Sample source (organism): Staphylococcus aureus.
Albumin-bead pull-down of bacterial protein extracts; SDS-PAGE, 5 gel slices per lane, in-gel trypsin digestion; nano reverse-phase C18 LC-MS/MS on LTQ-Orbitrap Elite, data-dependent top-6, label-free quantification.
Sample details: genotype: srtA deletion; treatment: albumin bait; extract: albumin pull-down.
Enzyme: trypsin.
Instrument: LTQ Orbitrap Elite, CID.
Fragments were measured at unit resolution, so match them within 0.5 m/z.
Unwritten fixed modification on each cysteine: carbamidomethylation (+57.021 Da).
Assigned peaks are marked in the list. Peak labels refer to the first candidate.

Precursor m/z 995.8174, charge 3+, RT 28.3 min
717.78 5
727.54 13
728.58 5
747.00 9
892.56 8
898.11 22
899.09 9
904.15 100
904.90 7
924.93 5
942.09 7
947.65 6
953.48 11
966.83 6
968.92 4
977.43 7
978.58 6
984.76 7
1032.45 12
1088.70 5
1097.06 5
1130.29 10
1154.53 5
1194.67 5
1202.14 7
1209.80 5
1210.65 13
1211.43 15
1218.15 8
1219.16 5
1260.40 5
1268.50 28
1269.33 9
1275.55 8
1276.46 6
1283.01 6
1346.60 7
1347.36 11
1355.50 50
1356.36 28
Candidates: unidentified
Measured neutral mass: 2984.430 Da